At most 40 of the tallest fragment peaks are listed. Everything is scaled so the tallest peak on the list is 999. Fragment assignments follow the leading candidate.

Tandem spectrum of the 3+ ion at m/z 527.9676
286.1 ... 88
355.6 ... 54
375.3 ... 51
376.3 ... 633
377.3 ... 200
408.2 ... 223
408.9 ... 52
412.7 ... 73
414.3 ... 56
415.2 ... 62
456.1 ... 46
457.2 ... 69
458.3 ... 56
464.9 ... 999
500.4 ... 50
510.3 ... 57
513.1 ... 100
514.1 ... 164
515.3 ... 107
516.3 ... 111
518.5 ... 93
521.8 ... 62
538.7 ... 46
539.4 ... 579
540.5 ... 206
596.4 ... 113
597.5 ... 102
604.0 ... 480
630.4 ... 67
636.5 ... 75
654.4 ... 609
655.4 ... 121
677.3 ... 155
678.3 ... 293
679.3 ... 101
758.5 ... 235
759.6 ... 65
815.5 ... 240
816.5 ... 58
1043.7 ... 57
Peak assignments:
- y1 +K[TMT6plex], 376.3
- y2 +Y, 539.4
- y3 +D, 654.4
- y5(2+) +GL, 412.7
- b4, 630.4
- b5 +Q, 758.5
- b6 +G, 815.5
- b6(2+), 408.2
- b7(2+) +L, 464.9
- b8 +D, 1043.7
- b9(2+) +Y, 604.0
- y1 isotope, 377.3
- y2 isotope, 540.5
- y3 isotope, 655.4
- b5 isotope, 759.6
- b6 isotope, 816.5
Top candidate: [TMT6plex]-ELSAQGLDYK[TMT6plex]
Reliability: 0.99
Mods: a TMT 6/10/11-plex tag on the N-terminus and a TMT 6/10/11-plex tag on K10
Formula: C65[13C]8H118N14[15N]2O22
Calculated monoisotopic mass: 1580.8816 Da
Intensity explained: 69%
Bonds covered: 6 of 9
Order taken from the database: E1-A4

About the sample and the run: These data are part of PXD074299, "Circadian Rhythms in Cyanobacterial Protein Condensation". The sample analysed here came from Synechococcus elongatus PCC 7942 = FACHB-805. Recorded for this sample: strain: PCC 7942; time: dawn; extract: soluble supernatant fraction. The proteins underwent trypsin digestion. Mass spectrometer: Orbitrap Fusion Lumos. Fragmentation method: CID. The fragment scans are low resolution (about ±0.5 m/z).